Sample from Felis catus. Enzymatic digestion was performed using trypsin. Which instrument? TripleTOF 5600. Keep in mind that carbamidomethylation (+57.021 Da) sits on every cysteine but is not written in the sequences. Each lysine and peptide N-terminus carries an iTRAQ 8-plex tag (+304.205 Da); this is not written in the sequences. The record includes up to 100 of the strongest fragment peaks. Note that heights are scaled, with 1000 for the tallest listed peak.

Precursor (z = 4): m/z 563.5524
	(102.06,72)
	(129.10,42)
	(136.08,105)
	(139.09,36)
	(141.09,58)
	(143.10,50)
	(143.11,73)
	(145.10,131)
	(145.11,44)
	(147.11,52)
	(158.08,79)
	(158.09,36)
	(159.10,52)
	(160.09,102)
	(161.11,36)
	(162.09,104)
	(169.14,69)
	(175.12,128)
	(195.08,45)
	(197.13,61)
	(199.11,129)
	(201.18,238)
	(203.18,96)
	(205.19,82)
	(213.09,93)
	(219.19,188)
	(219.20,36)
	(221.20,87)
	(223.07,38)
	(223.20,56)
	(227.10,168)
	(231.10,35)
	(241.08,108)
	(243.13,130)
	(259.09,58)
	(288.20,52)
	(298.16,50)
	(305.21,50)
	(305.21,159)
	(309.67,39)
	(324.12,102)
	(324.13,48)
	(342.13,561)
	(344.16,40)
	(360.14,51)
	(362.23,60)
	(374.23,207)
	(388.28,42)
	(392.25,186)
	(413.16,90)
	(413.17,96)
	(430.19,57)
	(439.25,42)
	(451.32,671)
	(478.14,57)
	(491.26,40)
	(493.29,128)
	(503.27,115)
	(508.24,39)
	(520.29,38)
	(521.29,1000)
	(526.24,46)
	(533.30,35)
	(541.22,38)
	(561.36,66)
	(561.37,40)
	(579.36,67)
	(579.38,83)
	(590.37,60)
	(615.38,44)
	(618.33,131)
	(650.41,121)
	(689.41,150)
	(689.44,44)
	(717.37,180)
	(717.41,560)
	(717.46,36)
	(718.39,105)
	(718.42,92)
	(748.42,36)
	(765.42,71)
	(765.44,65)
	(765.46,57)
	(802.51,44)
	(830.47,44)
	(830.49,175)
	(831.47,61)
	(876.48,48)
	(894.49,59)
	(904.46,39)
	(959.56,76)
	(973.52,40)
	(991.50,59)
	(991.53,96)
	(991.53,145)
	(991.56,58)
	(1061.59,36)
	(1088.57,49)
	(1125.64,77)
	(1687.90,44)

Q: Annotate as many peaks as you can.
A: 451.32 (y1), 579.38 (y2), 650.41 (y3), 765.44 (y4), 894.49 (y5), 991.53 (y6), 392.25 (b1), 521.29 (b2), 618.33 (b3), 717.41 (b4), 830.49 (b5), 1088.57 (b7), 561.37 (y2-H2O), 748.42 (y4-NH3), 876.48 (y5-H2O), 973.52 (y6-H2O), 503.27 (b2-H2O), 493.29 (a2), 689.41 (a4), 324.12 (internal PED-H2O), 342.13 (internal PED), 360.14 (internal EET), 439.25 (internal EPVL), 102.06 (E immonium), 305.21 (intact tag)

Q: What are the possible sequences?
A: SEPVLEETAPEDAQK, 99%

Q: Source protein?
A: G3BP stress granule assembly factor 1 (G3BP1, A0ABI7ZPH9), residues 224 to 238.

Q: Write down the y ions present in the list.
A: y1, y2, y3, y4, y5 and y6.

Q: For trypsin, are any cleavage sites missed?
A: No.

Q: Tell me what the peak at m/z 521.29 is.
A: mz=521.29; ion=b2; description=the first 2 residues (SE), charge 1+